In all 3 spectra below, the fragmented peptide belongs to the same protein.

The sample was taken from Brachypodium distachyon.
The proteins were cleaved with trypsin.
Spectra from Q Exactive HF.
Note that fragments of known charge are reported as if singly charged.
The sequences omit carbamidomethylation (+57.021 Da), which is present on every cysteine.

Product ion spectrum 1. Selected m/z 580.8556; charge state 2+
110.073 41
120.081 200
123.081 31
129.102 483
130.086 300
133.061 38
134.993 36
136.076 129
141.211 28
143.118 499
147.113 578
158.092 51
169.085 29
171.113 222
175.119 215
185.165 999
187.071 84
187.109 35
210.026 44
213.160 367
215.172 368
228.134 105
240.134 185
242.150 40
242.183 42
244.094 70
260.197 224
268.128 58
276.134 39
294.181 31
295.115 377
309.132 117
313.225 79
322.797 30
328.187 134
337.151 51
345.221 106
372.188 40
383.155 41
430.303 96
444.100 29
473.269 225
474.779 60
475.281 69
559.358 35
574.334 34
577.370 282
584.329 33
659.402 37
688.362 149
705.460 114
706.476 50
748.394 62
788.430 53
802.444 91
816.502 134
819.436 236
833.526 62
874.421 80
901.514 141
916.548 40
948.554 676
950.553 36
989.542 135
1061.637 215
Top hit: VLDQKFGIIK
ID confidence: firm
Matched peaks: 120.081 = imm F | 129.102 = y1-H2O | 130.086 = y1-NH3 | 143.118 = GI-CO internal | 147.113 = y1 | 171.113 = GI internal | 185.165 = a2 | 213.160 = b2 | 244.094 = DQ internal | 260.197 = y2 | 328.187 = b3 | 372.188 = DQK internal | 430.303 = y4 | 474.779 = y8^2 | 475.281 = y8^2 M+1 | 577.370 = y5 | 705.460 = y6 | 788.430 = b7 | 816.502 = y7-NH3 | 833.526 = y7 | 901.514 = b8 | 948.554 = y8 | 1061.637 = y9

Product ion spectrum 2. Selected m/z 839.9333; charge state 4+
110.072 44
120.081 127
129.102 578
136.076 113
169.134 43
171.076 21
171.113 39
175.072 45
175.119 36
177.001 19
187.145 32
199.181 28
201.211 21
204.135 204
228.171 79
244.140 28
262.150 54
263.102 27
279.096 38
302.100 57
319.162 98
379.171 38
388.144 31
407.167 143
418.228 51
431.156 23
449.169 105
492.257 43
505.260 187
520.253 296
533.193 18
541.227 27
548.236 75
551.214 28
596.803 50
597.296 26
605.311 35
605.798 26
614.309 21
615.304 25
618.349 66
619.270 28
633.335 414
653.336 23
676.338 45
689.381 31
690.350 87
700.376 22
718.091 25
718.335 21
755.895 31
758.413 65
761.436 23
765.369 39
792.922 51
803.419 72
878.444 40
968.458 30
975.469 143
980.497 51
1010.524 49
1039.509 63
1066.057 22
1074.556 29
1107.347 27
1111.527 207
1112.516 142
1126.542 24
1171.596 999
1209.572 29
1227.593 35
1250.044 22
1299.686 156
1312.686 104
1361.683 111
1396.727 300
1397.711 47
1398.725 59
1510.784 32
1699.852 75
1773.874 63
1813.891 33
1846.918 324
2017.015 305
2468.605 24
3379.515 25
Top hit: [-17.0265]-QASHLLKYDSTLGIFDADVKPVGDNAISVDGK
ID confidence: firm
Matched peaks: 110.072 = imm H | 120.081 = imm F | 129.102 = y1-H2O | 136.076 = imm Y | 171.113 = LG internal | 204.135 = y2 | 228.171 = VK internal | 263.102 = FD internal | 279.096 = YD internal | 302.100 = DAD internal | 319.162 = y3 | 379.171 = a4 | 407.167 = b4 | 418.228 = y4 | 449.169 = FDAD internal | 492.257 = a5 | 505.260 = y5 | 520.253 = b5 | 605.798 = b11-NH3^2 | 614.309 = b11^2 | 615.304 = b17^3 | 618.349 = y6 | 633.335 = b6 | 689.381 = y7 | 690.350 = b13-H2O^2 | 755.895 = b14^2 | 761.436 = b7 | 792.922 = y16^2 | 803.419 = y8 | 878.444 = b16-NH3^2 | 975.469 = y10 | 980.497 = y19^2 | 1039.509 = b9 | 1074.556 = y11 | 1126.542 = b10 | 1171.596 = y12 | 1209.572 = b11-H2O | 1227.593 = b11 | 1299.686 = y13 | 1361.683 = b26-NH3^2 | 1397.711 = b13 | 1398.725 = b13 M+1 | 1510.784 = b14 | 1699.852 = y17 | 1846.918 = y18 | 2017.015 = y20

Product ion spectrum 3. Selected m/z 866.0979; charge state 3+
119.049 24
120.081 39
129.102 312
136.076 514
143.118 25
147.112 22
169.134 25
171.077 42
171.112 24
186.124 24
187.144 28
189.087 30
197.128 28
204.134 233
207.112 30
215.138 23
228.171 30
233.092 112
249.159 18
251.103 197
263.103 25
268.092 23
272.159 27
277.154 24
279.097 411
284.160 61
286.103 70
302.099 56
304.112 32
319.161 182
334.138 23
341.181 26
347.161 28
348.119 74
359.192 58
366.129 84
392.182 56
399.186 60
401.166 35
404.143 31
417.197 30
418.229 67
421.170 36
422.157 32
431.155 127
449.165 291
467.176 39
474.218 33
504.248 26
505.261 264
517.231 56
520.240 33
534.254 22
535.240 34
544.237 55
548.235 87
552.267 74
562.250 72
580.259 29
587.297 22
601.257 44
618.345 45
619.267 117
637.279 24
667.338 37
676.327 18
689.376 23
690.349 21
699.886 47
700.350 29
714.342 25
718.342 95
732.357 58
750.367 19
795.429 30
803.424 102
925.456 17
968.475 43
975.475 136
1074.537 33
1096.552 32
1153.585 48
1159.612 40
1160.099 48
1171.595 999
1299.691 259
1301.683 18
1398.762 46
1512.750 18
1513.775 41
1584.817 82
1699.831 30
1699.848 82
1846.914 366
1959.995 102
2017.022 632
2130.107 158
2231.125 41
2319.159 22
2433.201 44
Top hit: YDSTLGIFDADVKPVGDNAISVDGK
ID confidence: firm
Matched peaks: 120.081 = imm F | 129.102 = y1-H2O | 136.076 = imm Y | 143.118 = LG-CO internal | 147.112 = y1 | 169.134 = PV-CO internal | 171.077 = ST-H2O internal | 171.112 = LG internal | 186.124 = y2-H2O | 187.144 = TL-CO internal | 189.087 = ST internal | 197.128 = PV internal | 204.134 = y2 | 215.138 = TL internal | 228.171 = VK internal | 251.103 = a2 | 263.103 = FD internal | 272.159 = TLG internal | 279.097 = b2 | 286.103 = DST-H2O internal | 302.099 = DAD internal | 304.112 = DST internal | 319.161 = y3 | 334.138 = FDA internal | 348.119 = b3-H2O | 359.192 = STLG internal | 366.129 = b3 | 401.166 = DADV internal | 417.197 = DSTL internal | 418.229 = y4 | 449.165 = b4-H2O | 467.176 = b4 | 505.261 = y5 | 552.267 = a5 | 562.250 = b5-H2O | 580.259 = b5 | 618.345 = y6 | 619.267 = b6-H2O | 637.279 = b6 | 689.376 = y7 | 699.886 = y14^2 | 732.357 = b7-H2O | 750.367 = b7 | 803.424 = y8 | 975.475 = y10 | 1074.537 = y11 | 1153.585 = y12-H2O | 1171.595 = y12 | 1299.691 = y13 | 1398.762 = y14 | 1513.775 = y15 | 1584.817 = y16 | 1699.848 = y17 | 1846.914 = y18 | 1959.995 = y19 | 2017.022 = y20 | 2130.107 = y21 | 2433.201 = y24

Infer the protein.
Glyceraldehyde-3-phosphate dehydrogenase (LOC100846055, A0A0Q3GPX9).

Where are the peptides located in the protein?
QASHLLKYDSTLGIFDADVKPVGDNAISVDGK (116-147), YDSTLGIFDADVKPVGDNAISVDGK (123-147), VLDQKFGIIK (239-248).

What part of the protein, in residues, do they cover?
42 of 411 residues, which is 10%.